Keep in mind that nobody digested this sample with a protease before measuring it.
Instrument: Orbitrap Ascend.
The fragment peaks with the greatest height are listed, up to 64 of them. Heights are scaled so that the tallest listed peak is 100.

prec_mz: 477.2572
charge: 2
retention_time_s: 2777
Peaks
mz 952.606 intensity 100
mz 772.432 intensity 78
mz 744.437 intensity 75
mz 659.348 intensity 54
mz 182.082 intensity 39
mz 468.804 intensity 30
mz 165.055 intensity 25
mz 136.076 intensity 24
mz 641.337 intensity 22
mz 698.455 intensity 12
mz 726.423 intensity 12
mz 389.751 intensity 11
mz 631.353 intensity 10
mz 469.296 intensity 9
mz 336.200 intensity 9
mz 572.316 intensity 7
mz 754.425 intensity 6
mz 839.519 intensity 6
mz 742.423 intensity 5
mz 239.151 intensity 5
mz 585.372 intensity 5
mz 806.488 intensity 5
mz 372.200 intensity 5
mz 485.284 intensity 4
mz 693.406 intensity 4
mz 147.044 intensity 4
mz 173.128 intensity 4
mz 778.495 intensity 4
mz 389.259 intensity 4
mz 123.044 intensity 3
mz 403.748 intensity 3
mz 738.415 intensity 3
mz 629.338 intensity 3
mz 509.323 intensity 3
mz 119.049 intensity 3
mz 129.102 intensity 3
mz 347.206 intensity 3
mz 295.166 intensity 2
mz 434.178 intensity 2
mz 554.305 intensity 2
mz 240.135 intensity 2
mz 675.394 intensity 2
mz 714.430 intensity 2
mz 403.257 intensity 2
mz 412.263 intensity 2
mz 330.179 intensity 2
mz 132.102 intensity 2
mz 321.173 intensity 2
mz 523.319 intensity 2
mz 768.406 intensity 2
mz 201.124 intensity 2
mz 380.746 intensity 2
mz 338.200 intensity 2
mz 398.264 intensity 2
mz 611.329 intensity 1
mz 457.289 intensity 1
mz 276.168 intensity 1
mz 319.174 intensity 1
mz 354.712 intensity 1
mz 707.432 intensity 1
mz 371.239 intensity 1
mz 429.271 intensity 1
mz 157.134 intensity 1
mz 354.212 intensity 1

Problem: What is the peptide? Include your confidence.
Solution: SQRISSIY, very strong, 99%

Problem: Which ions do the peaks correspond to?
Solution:
772.432,b7
744.437,a7
659.348,b6
182.082,y1
136.076,imm Y
641.337,b6-H2O
631.353,a6
572.316,b5
754.425,b7-H2O
372.200,b3
485.284,b4
738.415,y6
295.166,y2
554.305,b5-H2O
330.179,b6²⁺
321.173,b6-H2O²⁺
457.289,a4

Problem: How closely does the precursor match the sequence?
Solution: The error is +2.1 ppm relative to the theoretical m/z of 477.2562.

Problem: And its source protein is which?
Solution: Structural maintenance of chromosomes protein 1A (SMC1A, Q14683), residues 966 to 973.

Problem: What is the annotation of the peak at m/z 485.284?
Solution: The m/z 485.284 peak is b4, meaning the first 4 residues (SQRI), charge 1+.

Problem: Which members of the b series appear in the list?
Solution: b3, b4, b5, b6 and b7.